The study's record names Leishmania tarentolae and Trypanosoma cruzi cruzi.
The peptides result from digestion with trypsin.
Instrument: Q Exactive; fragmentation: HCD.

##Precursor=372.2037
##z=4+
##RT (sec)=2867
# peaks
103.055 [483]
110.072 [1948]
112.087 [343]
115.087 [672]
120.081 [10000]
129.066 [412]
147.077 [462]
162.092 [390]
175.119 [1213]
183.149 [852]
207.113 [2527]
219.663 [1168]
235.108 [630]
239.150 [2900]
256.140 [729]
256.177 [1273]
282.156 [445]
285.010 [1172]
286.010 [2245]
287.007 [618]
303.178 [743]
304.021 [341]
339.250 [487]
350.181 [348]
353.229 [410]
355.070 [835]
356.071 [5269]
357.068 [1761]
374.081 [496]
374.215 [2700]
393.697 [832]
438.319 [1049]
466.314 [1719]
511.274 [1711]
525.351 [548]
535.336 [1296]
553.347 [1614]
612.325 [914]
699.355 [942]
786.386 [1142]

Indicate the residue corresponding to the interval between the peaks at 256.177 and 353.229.
The gap comes to 97.052. The residue that fits is proline (P), residue mass 97.053.

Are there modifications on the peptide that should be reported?
None.

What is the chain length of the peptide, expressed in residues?
Length: 13 residues.

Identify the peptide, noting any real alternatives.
{"VRPLSFSSTHAQR": "very strong, 99%"}

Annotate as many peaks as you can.
b_2-NH3²⁺ 120.081; b_2-NH3 239.150; y_3 374.215; int. SF-CO 207.113; immonium H 110.072; b_4 466.314; y_4 511.274; b_5 553.347; b_5-H2O 535.336; b_2 256.177; y_1 175.119; y_7 786.386; a_4 438.319; y_6 699.355; y_5 612.325; y_7²⁺ 393.697; y_2 303.178; y_4²⁺ 256.140; int. SF 235.108; a_5 525.351; b_3 353.229; y_6²⁺ 350.181; immonium R-NH3 112.087

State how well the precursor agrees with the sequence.
We calculate m/z 372.2035, so the error is +0.6 ppm.

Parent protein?
Pentacotripeptide-repeat region of PRORP domain-containing protein (LtaPh_1809200, A0A640KFG6, Leishmania tarentolae), residues 46 to 58.

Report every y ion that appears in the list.
y1, y2, y3, y4, y5, y6 and y7.